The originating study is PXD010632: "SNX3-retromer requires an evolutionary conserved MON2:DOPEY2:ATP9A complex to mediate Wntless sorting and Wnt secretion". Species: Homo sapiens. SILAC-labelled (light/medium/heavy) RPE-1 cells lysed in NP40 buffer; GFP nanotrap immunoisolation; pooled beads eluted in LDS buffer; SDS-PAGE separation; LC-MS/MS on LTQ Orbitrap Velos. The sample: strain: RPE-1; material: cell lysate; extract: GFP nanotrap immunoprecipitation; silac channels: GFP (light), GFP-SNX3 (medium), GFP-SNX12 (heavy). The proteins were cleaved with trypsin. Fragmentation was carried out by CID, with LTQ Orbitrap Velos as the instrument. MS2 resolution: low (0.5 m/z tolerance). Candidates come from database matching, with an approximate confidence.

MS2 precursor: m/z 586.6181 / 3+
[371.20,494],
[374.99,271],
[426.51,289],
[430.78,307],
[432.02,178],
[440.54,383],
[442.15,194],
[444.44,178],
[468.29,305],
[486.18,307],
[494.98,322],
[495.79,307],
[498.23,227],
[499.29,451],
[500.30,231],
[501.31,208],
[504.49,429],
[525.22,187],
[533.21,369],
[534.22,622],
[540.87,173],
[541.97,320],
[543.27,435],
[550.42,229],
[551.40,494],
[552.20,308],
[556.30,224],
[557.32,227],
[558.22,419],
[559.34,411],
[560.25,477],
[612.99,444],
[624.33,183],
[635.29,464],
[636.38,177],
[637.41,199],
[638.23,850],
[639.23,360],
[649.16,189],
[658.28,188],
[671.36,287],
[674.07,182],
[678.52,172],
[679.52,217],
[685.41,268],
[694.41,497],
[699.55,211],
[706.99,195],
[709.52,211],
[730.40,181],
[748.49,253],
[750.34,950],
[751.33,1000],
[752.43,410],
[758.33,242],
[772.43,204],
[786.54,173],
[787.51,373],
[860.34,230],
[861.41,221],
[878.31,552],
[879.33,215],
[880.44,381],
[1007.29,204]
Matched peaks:
y2 371.20
y3 534.22
y4 635.29
y5 750.34
y6 878.31
b4 468.29
b6 638.23
b7 751.33
b8 880.44
b11^2 612.99
b12^2 694.41
b13^2 787.51
y6-H2O 860.34
b12-H2O^2 685.41
y4 iso1 636.38
b6 iso1 639.23
b7 iso1 752.43
y6 iso1 879.33
Hits:
#1 GR[Label:13C(6)15N(4)]EDVALEQDTYWR[Label:13C(6)15N(4)], probability 99%
Chemical formula: C63[13C]12H112N14[15N]8O26; Theoretical neutral mass: 1756.8283 Da; Error: +2.3 ppm; Intensity explained: 41%; Protein's organism: Homo sapiens; Precursor neutral mass: 1756.832 Da; Stretches of unproven order: G1-D4, V5-A6